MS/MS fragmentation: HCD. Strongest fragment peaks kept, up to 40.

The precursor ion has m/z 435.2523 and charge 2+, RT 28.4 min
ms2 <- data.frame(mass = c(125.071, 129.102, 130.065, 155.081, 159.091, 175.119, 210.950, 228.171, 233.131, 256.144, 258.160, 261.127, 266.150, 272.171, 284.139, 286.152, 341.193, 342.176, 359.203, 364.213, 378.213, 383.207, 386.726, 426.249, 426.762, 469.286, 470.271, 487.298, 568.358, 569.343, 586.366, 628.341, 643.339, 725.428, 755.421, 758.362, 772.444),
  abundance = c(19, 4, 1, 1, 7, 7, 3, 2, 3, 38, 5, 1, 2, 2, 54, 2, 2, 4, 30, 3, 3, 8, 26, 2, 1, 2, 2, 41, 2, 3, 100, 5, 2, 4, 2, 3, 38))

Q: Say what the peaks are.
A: 175.12 y1 +R, 359.20 y3 +PS, 487.30 y4 +K, 586.37 y5 +V, 772.44 y6 +W, 386.73 y6++, 284.14 b2 +PW, 383.21 b3 +V, 341.19 y3-H2O, 342.18 y3-NH3, 469.29 y4-H2O, 470.27 y4-NH3, 568.36 y5-H2O, 569.34 y5-NH3, 755.42 y6-NH3, 378.21 y6-NH3++, 256.14 a2, 426.25 parent-H2O++, 228.17 int VK, 258.16 int WV-CO, 286.15 int WV, 159.09 immonium W

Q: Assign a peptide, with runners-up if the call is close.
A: PWVKPSR - 99%

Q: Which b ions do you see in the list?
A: b2 and b3.

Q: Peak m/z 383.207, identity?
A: m/z 383.207 is b3: the first 3 residues (PWV), charge 1+.

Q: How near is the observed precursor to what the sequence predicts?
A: The calculated m/z equals 435.2532; accordingly, the error equals -2.2 ppm.

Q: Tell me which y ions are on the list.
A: y1, y3, y4, y5 and y6.